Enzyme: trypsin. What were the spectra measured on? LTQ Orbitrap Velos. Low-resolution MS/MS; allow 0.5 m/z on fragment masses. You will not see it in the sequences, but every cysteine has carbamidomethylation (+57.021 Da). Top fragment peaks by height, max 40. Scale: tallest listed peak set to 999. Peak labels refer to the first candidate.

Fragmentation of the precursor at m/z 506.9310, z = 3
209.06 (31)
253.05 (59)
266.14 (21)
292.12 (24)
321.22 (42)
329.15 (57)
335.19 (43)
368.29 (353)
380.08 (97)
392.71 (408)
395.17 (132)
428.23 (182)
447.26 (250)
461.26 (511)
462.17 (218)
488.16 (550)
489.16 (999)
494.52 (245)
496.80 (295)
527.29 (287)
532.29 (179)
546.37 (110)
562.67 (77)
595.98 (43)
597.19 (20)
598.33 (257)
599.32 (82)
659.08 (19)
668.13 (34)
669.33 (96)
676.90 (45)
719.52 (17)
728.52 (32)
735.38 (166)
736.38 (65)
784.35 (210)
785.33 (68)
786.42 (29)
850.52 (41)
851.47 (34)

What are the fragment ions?
b(2)+ (266.14), y(3)+ (329.15), b(5)++ (335.19), y(7)++ (368.29), b(6)++ (392.71), b(3)+ (395.17), y(4)+ (428.23), b(7)++ (461.26), b(8)-NH3++ or b(8)-H2O++ (488.16), y(9)++ (494.52), b(8)++ (496.80), y(5)+ (527.29), b(4)+ (532.29), b(9)++ (546.37), y(10)++ (562.67), b(10)++ (595.98), y(6)+ (598.33), y(6)+ M+1 (599.32), b(5)+ (669.33), y(12)++ (676.90), y(7)+ (735.38), y(7)+ M+1 (736.38), b(6)+ (784.35), b(6)+ M+1 (785.33), y(8)+ (850.52)

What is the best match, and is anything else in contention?
R[Label:13C(6)15N(4)]VEHHDHAVVSGR[Label:13C(6)15N(4)] (prob. 99%)

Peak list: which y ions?
y3, y4, y5, y6, y7, y8, y9, y10 and y12.

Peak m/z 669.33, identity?
m/z 669.33 is assigned as b(5)+, that is, the first 5 residues (RVEHH), charge 1+.